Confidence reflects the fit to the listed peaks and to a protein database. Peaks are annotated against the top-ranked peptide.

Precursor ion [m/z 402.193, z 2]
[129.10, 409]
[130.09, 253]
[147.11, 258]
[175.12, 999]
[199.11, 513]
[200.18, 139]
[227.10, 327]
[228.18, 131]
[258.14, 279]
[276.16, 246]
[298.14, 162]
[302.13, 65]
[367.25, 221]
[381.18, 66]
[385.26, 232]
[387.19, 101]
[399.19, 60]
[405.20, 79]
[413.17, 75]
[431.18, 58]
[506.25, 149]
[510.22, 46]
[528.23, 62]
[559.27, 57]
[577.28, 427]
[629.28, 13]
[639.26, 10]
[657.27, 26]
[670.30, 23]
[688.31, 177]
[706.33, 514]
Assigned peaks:
m/z 147.11: y1 +K
m/z 276.16: y2 +E
m/z 405.20: y3 +E
m/z 506.25: y4 +T
m/z 577.28: y5 +A
m/z 706.33: y6 +E
m/z 227.10: b2 +PE
m/z 298.14: b3 +A
m/z 399.19: b4 +T
m/z 528.23: b5 +E
m/z 657.27: b6 +E
m/z 129.10: y1-H2O
m/z 130.09: y1-NH3
m/z 258.14: y2-H2O
m/z 387.19: y3-H2O
m/z 559.27: y5-H2O
m/z 688.31: y6-H2O
m/z 381.18: b4-H2O
m/z 510.22: b5-H2O
m/z 639.26: b6-H2O
m/z 199.11: a2
m/z 629.28: a6
m/z 302.13: EAT internal
m/z 431.18: EATE internal
Candidate peptides:
1) PEATEEK [near certain, 99%]
Modified residues: none | Molecular formula: C33H54N8O15 | Theoretical neutral mass: 802.3709 Da | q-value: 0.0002 | Precursor neutral mass: 802.371 Da | Termini: one end was not made by the enzyme

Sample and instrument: Organism: Homo sapiens. The sample: strain: MDA-MB-231; material: cell lysate; extract: RNA pull-down with biotinylated antisense probe, on-bead tryptic digest. Cleavage enzyme: trypsin. The fragmentation method was HCD, and the measurements were made on Orbitrap Exploris 480.